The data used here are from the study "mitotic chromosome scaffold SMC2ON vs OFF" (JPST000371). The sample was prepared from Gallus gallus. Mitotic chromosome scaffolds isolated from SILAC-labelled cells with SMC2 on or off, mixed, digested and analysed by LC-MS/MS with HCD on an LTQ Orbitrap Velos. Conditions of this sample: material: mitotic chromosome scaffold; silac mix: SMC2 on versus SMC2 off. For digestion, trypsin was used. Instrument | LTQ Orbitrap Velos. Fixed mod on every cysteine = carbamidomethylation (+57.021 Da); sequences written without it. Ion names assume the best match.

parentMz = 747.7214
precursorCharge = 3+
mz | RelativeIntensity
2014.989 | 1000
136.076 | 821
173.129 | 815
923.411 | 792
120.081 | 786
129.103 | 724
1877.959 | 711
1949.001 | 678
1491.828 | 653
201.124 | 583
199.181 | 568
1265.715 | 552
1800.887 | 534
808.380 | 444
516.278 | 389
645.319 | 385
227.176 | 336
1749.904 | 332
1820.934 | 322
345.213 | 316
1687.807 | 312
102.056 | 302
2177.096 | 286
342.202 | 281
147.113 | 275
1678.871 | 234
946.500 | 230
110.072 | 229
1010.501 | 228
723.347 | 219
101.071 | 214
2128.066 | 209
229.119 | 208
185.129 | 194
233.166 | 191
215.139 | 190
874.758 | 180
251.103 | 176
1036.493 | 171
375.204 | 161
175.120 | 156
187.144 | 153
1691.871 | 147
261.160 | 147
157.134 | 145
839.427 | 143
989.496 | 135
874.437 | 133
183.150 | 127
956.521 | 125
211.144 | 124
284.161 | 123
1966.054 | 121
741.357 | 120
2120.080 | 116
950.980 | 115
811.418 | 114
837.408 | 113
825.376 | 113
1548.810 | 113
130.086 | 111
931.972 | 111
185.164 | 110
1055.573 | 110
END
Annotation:
m/z 147.113: y1
m/z 375.204: y3
m/z 723.347: y6
m/z 1010.501: y9
m/z 1687.807: y16
m/z 1800.887: y17
m/z 2014.989: y19
m/z 2128.066: y20
m/z 227.176: b2
m/z 342.202: b3
m/z 129.103: y1-H2O
m/z 130.086: y1-NH3
m/z 946.500: b9-H2O
m/z 199.181: a2
m/z 102.056: imm. E
m/z 110.072: imm. H
m/z 120.081: imm. F
Proposed peptides:
* LLDVLSGHEGPISSLSFNPMK 0.90
PTMs: none; Error: -3.9 ppm; Share of listed intensity explained: 34%; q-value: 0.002; Protein: PWP2 small subunit processome component (PWP2, A0A8V0YI60); Organism: Gallus gallus; Observed mass: 2240.142 Da; Order taken from the database: S6-I12, S13-L15, S16-N18, P19-M20